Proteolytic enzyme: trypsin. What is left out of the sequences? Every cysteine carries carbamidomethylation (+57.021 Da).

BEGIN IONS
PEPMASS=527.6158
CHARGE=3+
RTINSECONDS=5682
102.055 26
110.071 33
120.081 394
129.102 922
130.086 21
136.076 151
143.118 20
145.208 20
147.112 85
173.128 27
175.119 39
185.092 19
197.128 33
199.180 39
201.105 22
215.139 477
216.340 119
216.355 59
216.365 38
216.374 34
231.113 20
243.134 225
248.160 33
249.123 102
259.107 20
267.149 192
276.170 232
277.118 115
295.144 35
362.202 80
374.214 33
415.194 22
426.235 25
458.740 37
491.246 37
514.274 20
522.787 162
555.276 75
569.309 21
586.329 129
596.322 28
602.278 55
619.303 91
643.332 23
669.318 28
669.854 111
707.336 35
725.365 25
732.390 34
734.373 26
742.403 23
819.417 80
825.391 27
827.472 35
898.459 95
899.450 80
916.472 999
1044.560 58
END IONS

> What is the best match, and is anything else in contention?
IEFFKPSIQENTK, probability 99%

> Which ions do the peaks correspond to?
  102.055 E immonium
  120.081 F immonium
  129.102 y1-H2O
  130.086 y1-NH3
  147.112 y1
  185.092 int PS
  215.139 a2
  243.134 b2
  248.160 y2
  249.123 int EF-CO
  259.107 int EF-H2O
  267.149 int FF-CO
  276.170 int FK
  277.118 int EF
  295.144 int FF
  362.202 y3
  426.235 int PSIQ
  458.740 y8++
  491.246 y4
  514.274 y9-NH3++
  522.787 y9++
  555.276 int PSIQE
  596.322 y10++
  602.278 y5-NH3
  619.303 y5
  669.318 int PSIQEN
  669.854 y11++
  725.365 y12-H2O++
  732.390 y6
  734.373 y12++
  819.417 y7
  898.459 y8-H2O
  899.450 y8-NH3
  916.472 y8
  1044.560 y9

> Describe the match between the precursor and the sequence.
m/z (calc) = 527.6155; error = +0.6 ppm.